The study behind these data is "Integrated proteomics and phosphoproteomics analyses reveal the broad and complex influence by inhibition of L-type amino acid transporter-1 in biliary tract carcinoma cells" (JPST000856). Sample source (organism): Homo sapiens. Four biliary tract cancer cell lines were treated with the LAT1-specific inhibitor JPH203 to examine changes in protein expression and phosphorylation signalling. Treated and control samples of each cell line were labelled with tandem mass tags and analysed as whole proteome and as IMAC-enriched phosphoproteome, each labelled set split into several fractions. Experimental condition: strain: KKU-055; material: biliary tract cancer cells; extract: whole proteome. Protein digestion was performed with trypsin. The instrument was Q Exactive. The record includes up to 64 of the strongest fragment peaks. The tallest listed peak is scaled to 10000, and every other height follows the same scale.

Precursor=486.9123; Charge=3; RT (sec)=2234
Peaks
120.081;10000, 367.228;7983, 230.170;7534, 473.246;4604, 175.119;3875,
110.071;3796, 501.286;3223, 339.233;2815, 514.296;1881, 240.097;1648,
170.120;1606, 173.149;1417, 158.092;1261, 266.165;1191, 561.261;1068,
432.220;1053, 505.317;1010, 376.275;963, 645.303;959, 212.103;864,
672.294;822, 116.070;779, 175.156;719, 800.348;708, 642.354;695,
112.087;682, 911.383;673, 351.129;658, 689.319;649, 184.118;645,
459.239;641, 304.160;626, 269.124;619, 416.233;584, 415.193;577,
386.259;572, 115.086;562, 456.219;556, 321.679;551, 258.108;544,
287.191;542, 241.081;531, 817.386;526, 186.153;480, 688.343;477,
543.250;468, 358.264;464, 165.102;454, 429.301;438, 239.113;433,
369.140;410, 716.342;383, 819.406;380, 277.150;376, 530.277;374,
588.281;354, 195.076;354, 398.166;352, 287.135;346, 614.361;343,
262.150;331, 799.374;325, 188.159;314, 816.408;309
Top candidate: [TMT6plex]-HFQQQEQER
Conf.: 0.99
Lower-ranked matches: n/a
Calculated mass: 1457.7214 Da; Precursor error: -4.4 ppm; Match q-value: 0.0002; Observed mass: 1457.715 Da; Order taken from the database: none
Ion assignments: 175.119: y1, 304.160: y2, 432.220: y3, 561.261: y4, 689.319: y5, 367.228: b1, 184.118: b1^2, 514.296: b2, 642.354: b3, 321.679: b3^2, 158.092: y1-17, 287.135: y2-17, 415.193: y3-17, 543.250: y4-18, 672.294: y5-17, 799.374: y6-18, 800.348: y6-17, 339.233: a1, 614.361: a3, 240.097: QE-18 internal, 258.108: QE internal, 110.071: imm(H), 112.087: imm(R-17), 120.081: imm(F), 230.170: intact tag
Likely co-fragmented peptide: [TMT6plex]-NDEGATHEK[TMT6plex]/3 at m/z 486.92, with 376.275: y1, 459.239: b2, 505.317: y2, 588.281: b3, 645.303: b4, 716.342: b5, 817.386: b6